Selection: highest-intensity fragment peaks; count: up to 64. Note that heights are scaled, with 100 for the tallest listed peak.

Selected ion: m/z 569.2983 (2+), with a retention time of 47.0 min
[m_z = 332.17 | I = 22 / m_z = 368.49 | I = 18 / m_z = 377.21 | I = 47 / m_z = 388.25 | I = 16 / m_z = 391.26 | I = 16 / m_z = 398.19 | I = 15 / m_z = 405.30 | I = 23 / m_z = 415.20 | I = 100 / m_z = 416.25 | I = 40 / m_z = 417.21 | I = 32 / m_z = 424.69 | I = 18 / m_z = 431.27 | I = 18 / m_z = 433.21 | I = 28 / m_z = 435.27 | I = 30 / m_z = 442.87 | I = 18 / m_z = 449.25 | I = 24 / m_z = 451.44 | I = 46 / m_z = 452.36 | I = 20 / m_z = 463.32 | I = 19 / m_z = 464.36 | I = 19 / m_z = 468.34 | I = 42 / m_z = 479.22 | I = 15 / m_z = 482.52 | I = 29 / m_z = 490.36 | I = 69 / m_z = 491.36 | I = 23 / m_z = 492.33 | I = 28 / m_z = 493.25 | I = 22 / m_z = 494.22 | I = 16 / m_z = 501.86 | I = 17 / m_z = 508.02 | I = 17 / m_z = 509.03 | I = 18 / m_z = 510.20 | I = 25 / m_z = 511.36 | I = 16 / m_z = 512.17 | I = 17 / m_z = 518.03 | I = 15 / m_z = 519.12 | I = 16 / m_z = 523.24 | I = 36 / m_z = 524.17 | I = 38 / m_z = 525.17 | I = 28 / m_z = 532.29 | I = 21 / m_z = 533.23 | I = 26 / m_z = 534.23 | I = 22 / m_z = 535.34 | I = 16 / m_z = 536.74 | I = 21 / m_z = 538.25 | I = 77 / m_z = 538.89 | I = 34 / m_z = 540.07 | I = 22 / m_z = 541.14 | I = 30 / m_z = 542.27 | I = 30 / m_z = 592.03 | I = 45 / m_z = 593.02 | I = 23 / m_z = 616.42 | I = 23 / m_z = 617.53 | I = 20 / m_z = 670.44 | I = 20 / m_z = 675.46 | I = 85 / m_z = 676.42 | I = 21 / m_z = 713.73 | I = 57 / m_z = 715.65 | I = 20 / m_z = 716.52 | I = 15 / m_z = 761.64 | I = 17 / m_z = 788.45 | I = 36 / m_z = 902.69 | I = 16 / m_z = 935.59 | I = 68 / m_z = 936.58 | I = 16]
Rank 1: TTFLNAISDR
Confidence: near certain
Mods: none; Theoretical neutral mass: 1136.5826 Da; Explained intensity: 24%; Bond coverage: 5 of 9; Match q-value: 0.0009; Source protein: ABC transporter (TCDM_08166, V5D8T8); Stretches of unproven order: N5-A6, S8-R10
Annotation: [(332.17, "b3-H2O"), (377.21, "y3"), (463.32, "b4"), (468.34, "y8(2+)"), (490.36, "y4"), (491.36, "y4 isotope"), (675.46, "y6"), (676.42, "y6 isotope"), (788.45, "y7"), (935.59, "y8"), (936.58, "y8 isotope")]

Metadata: Sample: Trypanosoma cruzi Dm28c. Experimental condition: strain: Dm28c; genotype: wild type. The sample was digested using trypsin. Instrument used: LTQ Orbitrap XL ETD. The fragment scans are low resolution (about ±0.5 m/z).